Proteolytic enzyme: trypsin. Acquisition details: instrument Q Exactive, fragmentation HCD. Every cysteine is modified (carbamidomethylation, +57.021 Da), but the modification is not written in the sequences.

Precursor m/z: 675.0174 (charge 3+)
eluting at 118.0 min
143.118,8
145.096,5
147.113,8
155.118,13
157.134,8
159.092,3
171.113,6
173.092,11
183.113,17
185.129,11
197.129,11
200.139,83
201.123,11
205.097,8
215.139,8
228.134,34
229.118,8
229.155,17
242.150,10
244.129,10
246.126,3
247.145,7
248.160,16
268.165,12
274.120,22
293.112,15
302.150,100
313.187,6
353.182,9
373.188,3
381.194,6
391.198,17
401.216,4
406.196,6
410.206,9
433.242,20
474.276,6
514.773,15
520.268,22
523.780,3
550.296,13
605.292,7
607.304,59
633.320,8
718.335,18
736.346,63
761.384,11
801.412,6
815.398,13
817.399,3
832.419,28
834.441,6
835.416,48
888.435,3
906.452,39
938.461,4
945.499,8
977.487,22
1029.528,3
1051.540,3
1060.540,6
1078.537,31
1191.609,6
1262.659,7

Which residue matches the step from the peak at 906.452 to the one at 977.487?
Difference 71.035, in line with alanine (A) (residue mass 71.037).

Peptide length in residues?
It contains 19 residues.

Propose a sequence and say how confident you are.
NLYELQAITAAVESSGQTK (almost certain, 99%)

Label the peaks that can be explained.
200.139 a2 | 736.346 y7 | 607.304 y6 | 835.416 y8 | 906.452 y9 | 228.134 b2 | 1078.537 y11 | 832.419 b7 | 520.268 y5 | 977.487 y10 | 433.242 y4 | 718.335 y7-H2O | 391.198 b3 | 248.160 y2 | 293.112 YE internal | 815.398 b7-NH3 | 761.384 b6 | 201.123 VE-CO internal | 185.129 AI internal | 173.092 TA internal | 197.129 IT-H2O internal | 244.129 TAA internal | 242.150 LQ internal | 147.113 y1 | 143.118 AV-CO internal | 945.499 b8 | 215.139 IT internal | 157.134 AI-CO internal | 229.118 VE internal | 633.320 b5 | 1262.659 y13 | 313.187 LQA internal | 171.113 AV internal | 406.196 LYE internal | 145.096 TA-CO internal | 817.399 y8-H2O | 1029.528 b9-NH3 | 373.188 b3-H2O | 888.435 y9-H2O

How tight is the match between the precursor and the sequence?
Since the calculated m/z is 675.0163, the error works out to +1.7 ppm.